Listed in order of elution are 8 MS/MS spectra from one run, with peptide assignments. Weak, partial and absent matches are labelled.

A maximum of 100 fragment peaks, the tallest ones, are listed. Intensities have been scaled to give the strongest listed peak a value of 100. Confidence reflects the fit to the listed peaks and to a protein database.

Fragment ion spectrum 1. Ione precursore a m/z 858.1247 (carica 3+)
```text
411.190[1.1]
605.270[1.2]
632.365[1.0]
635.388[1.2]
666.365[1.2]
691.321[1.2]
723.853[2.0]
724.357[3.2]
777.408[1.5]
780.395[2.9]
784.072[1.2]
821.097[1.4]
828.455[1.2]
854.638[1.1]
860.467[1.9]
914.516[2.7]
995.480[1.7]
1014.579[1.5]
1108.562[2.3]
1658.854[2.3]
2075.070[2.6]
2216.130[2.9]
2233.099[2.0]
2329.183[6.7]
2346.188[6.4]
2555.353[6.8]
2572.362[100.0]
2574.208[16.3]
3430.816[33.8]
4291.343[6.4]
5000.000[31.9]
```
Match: LILGTHTSDEQNHLVVAC[+57.0215]VQIPK
Reliability: strong
Theoretical neutral mass: 2571.3479 Da | From protein: Histone-binding protein RBBP4-like N-terminal domain-containing protein (XAT740_LOCUS46754, A0A816A6L1) | Protein positions: 64-86
Fragment assignments: y8 at 914.52, y11++ at 632.37, y20 at 2233.10, y21 at 2346.19, b6 at 635.39, b13++ at 723.85, b14++ at 780.40, b15 at 1658.85, b20 at 2216.13, b20++ at 1108.56, b21 at 2329.18, p at 2572.36, b13++ iso1 at 724.36

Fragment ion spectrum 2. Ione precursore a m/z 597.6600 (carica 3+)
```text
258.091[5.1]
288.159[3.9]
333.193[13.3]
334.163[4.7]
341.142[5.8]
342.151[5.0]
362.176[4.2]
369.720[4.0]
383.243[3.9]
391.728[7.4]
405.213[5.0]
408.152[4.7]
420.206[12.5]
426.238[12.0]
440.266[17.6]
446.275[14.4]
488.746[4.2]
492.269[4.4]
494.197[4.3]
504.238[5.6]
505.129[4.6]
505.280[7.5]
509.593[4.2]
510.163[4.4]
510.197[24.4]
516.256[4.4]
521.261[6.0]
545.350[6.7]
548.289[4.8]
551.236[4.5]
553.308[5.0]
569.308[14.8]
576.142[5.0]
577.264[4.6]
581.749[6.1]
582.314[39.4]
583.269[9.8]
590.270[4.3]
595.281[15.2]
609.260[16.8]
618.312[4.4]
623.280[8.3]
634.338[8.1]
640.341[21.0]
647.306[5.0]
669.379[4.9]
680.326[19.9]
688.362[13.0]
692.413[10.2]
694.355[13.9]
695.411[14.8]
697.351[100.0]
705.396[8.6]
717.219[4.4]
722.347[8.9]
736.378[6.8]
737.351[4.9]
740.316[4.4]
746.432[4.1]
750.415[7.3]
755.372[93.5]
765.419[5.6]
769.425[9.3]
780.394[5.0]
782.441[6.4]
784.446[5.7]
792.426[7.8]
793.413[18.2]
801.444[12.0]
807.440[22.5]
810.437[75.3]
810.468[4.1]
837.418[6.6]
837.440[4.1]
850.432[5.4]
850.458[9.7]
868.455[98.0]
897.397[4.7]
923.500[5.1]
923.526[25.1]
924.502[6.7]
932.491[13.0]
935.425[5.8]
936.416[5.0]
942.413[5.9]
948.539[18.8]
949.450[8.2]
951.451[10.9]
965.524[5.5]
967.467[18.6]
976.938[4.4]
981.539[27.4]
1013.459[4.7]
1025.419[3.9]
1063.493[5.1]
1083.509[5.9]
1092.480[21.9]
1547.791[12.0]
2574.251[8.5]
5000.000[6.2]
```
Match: DLKPENILLDAEGHVK
Reliability: very strong
Theoretical neutral mass: 1789.9574 Da
Fragment assignments: y3 at 383.24, y4 at 440.27, y5 at 569.31, y6 at 640.34, y7 at 755.37, y8 at 868.46, y9 at 981.54, b6 at 697.35, b7 at 810.44, b8 at 923.53, y7-H2O at 737.35, y8-H2O at 850.43, b6-NH3 at 680.33, b7-H2O at 792.43, b7-NH3 at 793.41, a7 at 782.44

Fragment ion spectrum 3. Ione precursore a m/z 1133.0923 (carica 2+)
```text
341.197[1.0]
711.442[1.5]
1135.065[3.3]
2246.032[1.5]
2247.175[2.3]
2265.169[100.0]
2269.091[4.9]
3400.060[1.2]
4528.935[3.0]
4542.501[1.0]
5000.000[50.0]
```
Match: KAIGIDLGTTYSC[+57.0215]VGIFQHGK
Reliability: weak
Fragment assignments: y3 at 341.20, b7 at 711.44, p at 2265.17

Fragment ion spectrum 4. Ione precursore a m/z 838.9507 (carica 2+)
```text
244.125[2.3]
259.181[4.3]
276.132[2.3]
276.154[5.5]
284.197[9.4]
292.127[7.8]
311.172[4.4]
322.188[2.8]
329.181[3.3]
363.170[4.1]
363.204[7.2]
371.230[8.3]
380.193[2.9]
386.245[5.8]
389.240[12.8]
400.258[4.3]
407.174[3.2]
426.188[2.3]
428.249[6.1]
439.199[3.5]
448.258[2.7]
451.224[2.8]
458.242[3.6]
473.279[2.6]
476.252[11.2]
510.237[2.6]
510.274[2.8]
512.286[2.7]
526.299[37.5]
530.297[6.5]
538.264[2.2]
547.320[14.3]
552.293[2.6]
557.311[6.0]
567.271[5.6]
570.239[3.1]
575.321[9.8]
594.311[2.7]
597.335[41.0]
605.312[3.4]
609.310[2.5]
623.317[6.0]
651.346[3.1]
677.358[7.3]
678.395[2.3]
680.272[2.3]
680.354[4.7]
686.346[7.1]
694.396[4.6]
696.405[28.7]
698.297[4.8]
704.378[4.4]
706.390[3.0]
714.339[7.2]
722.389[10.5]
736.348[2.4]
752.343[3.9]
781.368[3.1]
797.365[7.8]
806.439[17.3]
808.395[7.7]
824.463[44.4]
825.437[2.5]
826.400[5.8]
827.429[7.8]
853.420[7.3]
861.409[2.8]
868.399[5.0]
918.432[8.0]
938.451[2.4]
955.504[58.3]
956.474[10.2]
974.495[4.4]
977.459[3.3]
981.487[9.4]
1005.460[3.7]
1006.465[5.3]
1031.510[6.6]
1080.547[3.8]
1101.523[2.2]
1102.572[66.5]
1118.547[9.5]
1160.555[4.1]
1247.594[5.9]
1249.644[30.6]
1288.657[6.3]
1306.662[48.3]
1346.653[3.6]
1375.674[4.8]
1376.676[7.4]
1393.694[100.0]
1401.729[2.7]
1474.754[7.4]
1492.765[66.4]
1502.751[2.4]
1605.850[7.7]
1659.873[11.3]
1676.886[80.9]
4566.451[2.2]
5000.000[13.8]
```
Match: ALVSGFFMQVAHLEK
Reliability: very strong
Theoretical neutral mass: 1675.8756 Da
Fragment assignments: y2 at 276.15, y3 at 389.24, y4 at 526.30, y5 at 597.34, y6 at 696.41, y7 at 824.46, y8 at 955.50, y9 at 1102.57, y10 at 1249.64, y11 at 1306.66, y12 at 1393.69, y13 at 1492.77, y14 at 1605.85, b3 at 284.20, b4 at 371.23, b5 at 428.25, b6 at 575.32, b7 at 722.39, b8 at 853.42, b9 at 981.49, b10 at 1080.55, b12 at 1288.66, b13 at 1401.73, y6-H2O at 678.40, y12-H2O at 1375.67, y12-NH3 at 1376.68, y13-H2O at 1474.75, b6-H2O at 557.31, b7-H2O at 704.38, a5 at 400.26, a7 at 694.40, a8 at 825.44, p at 1676.89, internal SGF at 292.13, internal AHL at 322.19, internal HLE at 380.19, internal FMQ at 407.17, internal FFM at 426.19, internal SGFF at 439.20

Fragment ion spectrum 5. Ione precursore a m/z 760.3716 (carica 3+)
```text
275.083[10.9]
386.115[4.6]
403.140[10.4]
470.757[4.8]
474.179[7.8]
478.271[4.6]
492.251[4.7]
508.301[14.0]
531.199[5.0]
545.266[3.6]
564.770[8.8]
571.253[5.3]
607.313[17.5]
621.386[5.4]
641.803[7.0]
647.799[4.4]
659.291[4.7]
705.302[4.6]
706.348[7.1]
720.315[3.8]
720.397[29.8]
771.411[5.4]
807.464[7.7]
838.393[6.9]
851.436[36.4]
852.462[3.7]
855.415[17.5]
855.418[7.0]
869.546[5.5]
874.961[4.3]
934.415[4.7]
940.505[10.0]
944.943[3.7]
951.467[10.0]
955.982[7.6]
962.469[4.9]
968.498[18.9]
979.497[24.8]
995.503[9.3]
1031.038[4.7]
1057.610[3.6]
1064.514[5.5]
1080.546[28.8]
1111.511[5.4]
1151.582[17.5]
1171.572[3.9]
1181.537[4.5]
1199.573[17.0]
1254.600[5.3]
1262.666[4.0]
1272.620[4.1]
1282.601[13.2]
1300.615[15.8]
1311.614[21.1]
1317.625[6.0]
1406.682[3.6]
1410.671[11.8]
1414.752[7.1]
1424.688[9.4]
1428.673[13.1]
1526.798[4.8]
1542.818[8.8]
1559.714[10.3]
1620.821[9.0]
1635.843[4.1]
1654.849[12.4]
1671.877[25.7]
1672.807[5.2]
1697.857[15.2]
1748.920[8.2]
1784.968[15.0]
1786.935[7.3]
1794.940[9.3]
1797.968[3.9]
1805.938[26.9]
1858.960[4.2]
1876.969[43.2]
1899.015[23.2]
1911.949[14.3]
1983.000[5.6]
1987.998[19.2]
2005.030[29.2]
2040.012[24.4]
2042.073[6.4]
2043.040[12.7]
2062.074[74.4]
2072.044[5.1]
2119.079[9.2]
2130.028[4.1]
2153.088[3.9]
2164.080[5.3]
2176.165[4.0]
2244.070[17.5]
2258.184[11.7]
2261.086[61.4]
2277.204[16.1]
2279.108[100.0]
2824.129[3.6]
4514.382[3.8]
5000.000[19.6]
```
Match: C[+57.0215]NQAGKPVIC[+57.0215]ATQMLESMIK
Reliability: very strong
Theoretical neutral mass: 2278.0942 Da
Fragment assignments: y4 at 478.27, y5 at 607.31, y6 at 720.40, y7 at 851.44, y8 at 979.50, y9 at 1080.55, y10 at 1151.58, y11 at 1311.61, y12 at 1424.69, y14 at 1620.82, y15 at 1748.92, y15++ at 874.96, y16 at 1805.94, y17 at 1876.97, y18 at 2005.03, y19 at 2119.08, b2 at 275.08, b3 at 403.14, b4 at 474.18, b5 at 531.20, b6 at 659.29, b8 at 855.42, b9 at 968.50, b10++ at 564.77, b11 at 1199.57, b12 at 1300.62, b13 at 1428.67, b14 at 1559.71, b15 at 1672.81, b17++ at 944.94, y8-NH3 at 962.47, y11-NH3++ at 647.80, y12-H2O at 1406.68, y17-H2O at 1858.96, y18-NH3 at 1988.00, b3-NH3 at 386.12, b8-NH3 at 838.39, b9-NH3 at 951.47, b10-NH3 at 1111.51, b12-H2O at 1282.60, b12-H2O++ at 641.80, b13-H2O at 1410.67, a9 at 940.51, a11 at 1171.57, a12 at 1272.62, p at 2279.11

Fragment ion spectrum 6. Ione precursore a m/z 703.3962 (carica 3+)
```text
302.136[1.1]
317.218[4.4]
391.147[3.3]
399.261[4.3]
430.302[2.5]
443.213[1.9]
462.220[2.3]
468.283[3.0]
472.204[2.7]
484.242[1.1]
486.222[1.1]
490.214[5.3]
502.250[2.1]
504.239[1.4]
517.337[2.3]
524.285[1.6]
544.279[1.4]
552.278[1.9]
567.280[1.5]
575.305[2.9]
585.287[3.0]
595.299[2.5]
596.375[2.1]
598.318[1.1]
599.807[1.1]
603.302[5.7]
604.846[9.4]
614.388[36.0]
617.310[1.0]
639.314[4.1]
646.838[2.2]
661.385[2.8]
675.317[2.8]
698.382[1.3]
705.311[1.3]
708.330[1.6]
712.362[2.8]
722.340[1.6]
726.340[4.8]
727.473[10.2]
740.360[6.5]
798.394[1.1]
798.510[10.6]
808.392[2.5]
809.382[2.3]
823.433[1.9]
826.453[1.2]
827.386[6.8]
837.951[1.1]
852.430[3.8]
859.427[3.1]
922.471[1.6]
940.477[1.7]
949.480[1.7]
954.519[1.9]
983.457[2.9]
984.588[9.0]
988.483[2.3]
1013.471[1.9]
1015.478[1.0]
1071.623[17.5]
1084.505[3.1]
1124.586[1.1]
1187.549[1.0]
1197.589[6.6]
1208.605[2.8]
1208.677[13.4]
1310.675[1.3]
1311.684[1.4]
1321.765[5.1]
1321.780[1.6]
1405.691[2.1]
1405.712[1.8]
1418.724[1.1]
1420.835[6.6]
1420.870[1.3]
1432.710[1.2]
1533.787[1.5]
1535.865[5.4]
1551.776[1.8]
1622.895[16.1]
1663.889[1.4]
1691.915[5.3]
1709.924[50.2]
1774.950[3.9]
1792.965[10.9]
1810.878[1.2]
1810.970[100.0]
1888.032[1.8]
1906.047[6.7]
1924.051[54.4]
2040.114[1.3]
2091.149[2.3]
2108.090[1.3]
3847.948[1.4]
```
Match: ALITSSDVLHSWALPSLGLK
Reliability: very strong
Theoretical neutral mass: 2107.1677 Da | From protein: Cytochrome c oxidase subunit 2 (COX2, J7KCM5) | Protein positions: 148-167
Fragment assignments: y3 at 317.22, y4 at 430.30, y5 at 517.34, y6 at 614.39, y7 at 727.47, y8 at 798.51, y9 at 984.59, y10 at 1071.62, y11 at 1208.68, y11++ at 604.85, y12 at 1321.77, y12++ at 661.39, y13 at 1420.84, y14 at 1535.87, y15 at 1622.90, y16 at 1709.92, y17 at 1810.97, y18 at 1924.05, b4 at 399.26, b11 at 1124.59, b12 at 1310.68, y6-H2O at 596.38, y16-H2O at 1691.92, y17-H2O at 1792.97, y18-H2O at 1906.05, b5-H2O at 468.28, b12-H2O++ at 646.84, internal SDV at 302.14, internal TSSD at 391.15, b12 iso1 at 1311.68

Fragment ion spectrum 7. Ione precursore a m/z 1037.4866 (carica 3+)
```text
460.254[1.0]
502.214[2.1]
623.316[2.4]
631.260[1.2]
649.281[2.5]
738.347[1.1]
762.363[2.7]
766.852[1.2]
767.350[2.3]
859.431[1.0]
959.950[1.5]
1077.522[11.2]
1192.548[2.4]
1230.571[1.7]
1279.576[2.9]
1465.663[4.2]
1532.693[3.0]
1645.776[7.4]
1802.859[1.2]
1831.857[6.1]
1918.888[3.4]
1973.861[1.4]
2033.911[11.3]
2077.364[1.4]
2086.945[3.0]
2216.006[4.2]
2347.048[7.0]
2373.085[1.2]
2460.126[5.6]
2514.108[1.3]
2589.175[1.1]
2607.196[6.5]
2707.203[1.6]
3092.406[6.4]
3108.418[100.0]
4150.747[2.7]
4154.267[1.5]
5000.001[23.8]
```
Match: FKEPPPYGPMC[+57.0215]DLLWSDPLEDYGVER
Reliability: strong
Theoretical neutral mass: 3109.4201 Da
Fragment assignments: y4 at 460.25, y5 at 623.32, y6 at 738.35, y9 at 1077.52, y10 at 1192.55, y11 at 1279.58, y12 at 1465.66, b7 at 859.43, b13 at 1532.69, b13++ at 766.85, b14 at 1645.78, b15 at 1831.86, b16 at 1918.89, b16++ at 959.95, b17 at 2033.91, b20 at 2373.09

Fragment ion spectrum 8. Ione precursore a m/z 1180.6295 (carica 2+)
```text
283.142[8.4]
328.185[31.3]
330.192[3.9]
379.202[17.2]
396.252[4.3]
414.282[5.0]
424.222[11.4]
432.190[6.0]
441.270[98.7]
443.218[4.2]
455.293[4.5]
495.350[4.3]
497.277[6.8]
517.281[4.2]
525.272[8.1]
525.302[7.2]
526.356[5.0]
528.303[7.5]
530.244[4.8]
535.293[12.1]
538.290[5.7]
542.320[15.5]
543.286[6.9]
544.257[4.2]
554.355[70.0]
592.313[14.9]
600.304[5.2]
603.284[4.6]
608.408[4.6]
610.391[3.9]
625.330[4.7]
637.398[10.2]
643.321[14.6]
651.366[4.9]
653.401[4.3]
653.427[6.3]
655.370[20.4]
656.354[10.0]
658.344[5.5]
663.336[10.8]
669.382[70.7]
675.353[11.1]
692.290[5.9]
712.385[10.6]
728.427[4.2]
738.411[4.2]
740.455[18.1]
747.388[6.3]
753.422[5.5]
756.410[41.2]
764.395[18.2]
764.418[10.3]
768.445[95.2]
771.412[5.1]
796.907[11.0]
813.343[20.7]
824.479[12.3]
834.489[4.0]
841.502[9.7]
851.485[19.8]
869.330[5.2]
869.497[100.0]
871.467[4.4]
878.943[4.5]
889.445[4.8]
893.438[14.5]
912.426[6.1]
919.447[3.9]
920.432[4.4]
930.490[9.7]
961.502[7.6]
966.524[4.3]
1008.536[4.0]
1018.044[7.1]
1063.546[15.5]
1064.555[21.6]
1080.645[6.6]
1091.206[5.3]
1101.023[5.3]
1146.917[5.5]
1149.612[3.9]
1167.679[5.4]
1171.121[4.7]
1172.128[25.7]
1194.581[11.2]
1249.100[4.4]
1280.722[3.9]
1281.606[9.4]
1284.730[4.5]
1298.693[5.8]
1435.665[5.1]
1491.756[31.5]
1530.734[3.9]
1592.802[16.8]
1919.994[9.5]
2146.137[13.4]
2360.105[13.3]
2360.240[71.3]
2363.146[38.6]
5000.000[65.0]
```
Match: DVLLIDVTPLSMGIETAGGVMTK
Reliability: very strong
Theoretical neutral mass: 2359.2379 Da
Fragment assignments: y3 at 379.20, y5 at 535.29, y6 at 592.31, y8 at 764.40, y9 at 893.44, y11 at 1063.55, y12 at 1194.58, y13 at 1281.61, y15 at 1491.76, y16 at 1592.80, y16++ at 796.91, y19 at 1919.99, y21 at 2146.14, b3 at 328.19, b4 at 441.27, b5 at 554.36, b6 at 669.38, b7 at 768.45, b8 at 869.50, y5-H2O at 517.28, b6-H2O at 651.37, b8-H2O at 851.49, a5 at 526.36, a7 at 740.46, a8 at 841.50, p at 2360.24

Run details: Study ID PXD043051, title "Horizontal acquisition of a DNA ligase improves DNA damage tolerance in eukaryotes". Sample species: Adineta vaga. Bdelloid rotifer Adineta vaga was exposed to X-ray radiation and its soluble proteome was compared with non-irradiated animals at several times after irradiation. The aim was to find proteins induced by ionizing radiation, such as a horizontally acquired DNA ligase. The sample: material: whole animal soluble protein extract. Cleavage enzyme: trypsin. Instrument: timsTOF Pro.